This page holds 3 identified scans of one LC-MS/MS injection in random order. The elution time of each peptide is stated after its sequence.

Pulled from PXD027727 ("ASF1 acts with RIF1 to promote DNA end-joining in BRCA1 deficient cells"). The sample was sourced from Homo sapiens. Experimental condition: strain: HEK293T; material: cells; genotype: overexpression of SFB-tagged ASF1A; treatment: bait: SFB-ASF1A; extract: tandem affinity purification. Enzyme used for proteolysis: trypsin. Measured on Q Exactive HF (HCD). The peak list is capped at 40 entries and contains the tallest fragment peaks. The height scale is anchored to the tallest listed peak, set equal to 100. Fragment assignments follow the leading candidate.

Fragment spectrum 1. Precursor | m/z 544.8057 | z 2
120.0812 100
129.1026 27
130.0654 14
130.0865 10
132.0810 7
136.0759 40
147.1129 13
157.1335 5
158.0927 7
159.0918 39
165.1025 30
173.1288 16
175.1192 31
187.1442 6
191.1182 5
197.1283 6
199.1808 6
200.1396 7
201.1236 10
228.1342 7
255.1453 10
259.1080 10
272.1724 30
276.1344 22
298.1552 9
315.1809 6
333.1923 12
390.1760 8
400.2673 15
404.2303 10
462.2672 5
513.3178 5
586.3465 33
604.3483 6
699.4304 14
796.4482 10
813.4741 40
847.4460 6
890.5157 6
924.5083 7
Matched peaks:
* 120.0812 = imm. F
* 158.0927 = y1-17
* 159.0918 = imm. W
* 175.1192 = y1
* 200.1396 = int. NL-28
* 228.1342 = int. NL
* 255.1453 = y2-17
* 259.1080 = b2-17
* 272.1724 = y2
* 276.1344 = b2
* 315.1809 = int. WK
* 390.1760 = b3
* 400.2673 = y3
* 586.3465 = y4
* 699.4304 = y5
* 796.4482 = y6-17
* 813.4741 = y6
* 924.5083 = y7-17
Top candidate: FQNLWKPR
Estimated confidence: very strong
Not ruled out: none in contention
RT (min): 55.5

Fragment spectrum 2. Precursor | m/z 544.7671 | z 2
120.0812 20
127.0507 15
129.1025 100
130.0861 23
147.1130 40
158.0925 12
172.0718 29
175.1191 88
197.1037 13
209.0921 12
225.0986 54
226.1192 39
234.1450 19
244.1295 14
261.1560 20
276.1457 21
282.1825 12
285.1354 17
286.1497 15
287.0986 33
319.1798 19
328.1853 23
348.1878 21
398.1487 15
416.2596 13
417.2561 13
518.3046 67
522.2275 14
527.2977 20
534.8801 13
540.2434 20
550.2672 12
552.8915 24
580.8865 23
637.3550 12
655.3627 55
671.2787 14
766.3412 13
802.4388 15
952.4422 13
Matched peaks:
* 120.0812 = imm. F
* 158.0925 = y1-17
* 172.0718 = b2
* 175.1191 = y1
* 287.0986 = b3
* 319.1798 = y5-18^2
* 328.1853 = y5^2
* 417.2561 = y3
* 518.3046 = y4
* 637.3550 = y5-18
* 655.3627 = y5
* 802.4388 = y6
Top candidate: GNDFHTNKR
Estimated confidence: very strong
Not ruled out: none in contention
RT (min): 14.5

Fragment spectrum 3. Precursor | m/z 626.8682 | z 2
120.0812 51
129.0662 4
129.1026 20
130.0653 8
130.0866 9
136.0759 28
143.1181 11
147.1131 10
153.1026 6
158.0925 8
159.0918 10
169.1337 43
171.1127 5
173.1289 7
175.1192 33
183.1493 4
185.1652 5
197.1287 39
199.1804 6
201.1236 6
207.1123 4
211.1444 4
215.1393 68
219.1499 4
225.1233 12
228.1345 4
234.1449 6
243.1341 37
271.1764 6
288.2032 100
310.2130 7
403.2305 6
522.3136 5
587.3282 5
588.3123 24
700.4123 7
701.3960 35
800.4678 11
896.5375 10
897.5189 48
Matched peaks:
* 143.1181 = int. IG-28
* 158.0925 = y1-17
* 169.1337 = int. PV-28
* 171.1127 = int. IG
* 175.1192 = y1
* 183.1493 = int. LP-28
* 197.1287 = int. PV
* 211.1444 = int. LP
* 215.1393 = a2
* 225.1233 = b2-18
* 243.1341 = b2
* 271.1764 = y2-17
* 288.2032 = y2
* 310.2130 = int. LPV
* 403.2305 = y3
* 588.3123 = y5
* 701.3960 = y6
* 800.4678 = y7
* 897.5189 = y8
Top candidate: ELLPVIGQN(deam)LR
Estimated confidence: very strong
Not ruled out: none in contention
RT (min): 56.1